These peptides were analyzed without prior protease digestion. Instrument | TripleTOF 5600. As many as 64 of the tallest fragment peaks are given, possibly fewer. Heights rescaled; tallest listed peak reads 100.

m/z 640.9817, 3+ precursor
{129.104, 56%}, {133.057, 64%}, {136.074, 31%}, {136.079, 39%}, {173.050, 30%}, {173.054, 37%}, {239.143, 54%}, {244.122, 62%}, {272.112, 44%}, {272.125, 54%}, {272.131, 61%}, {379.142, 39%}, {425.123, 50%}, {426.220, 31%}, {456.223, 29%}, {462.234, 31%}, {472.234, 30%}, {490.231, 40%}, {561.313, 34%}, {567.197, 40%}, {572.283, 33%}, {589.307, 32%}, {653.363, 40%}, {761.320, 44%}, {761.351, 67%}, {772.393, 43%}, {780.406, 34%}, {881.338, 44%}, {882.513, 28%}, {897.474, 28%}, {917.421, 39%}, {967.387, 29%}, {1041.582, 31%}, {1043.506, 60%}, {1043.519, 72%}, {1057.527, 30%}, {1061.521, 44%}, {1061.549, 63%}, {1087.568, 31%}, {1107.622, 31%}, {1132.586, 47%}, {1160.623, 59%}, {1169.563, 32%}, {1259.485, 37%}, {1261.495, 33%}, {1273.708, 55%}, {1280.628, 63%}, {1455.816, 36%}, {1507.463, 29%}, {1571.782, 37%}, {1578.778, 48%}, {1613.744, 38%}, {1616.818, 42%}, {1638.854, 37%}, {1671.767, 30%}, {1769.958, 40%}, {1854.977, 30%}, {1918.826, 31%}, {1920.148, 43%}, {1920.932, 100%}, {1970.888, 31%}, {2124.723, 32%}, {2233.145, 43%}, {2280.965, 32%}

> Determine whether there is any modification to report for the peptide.
No, none to report.

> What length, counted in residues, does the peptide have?
18 residues.

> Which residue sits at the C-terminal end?
Asparagine (N)

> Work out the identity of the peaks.
133.057 is y1 +N, 761.351 is y7, 1578.778 is y14, 173.054 is b2 +GD, 272.125 is b3 +V, 490.231 is b5 +AF, 589.307 is b6 +V, 1061.521 is b10, 1160.623 is b11 +V, 1273.708 is b12 +I, 1616.818 is b15 +QNT, 472.234 is b5-18, 1043.519 is b10-18, 572.283 is b11-17^2, 244.122 is a3, 462.234 is a5, 561.313 is a6, 1920.932 is prec

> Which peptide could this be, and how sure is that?
#1 GDVAFVKDQTVIQNTDGN | 99%

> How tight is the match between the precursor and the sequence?
m/z calculated: 640.9814. Resulting error: +0.4 ppm.

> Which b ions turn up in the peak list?
b2, b3, b5, b6, b10, b11, b12 and b15.

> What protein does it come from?
Serotransferrin (TF, Q29443, Bos taurus), residues 554 to 571.

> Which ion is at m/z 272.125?
The peak at m/z 272.125 is b3: the first 3 residues (GDV), charge 1+.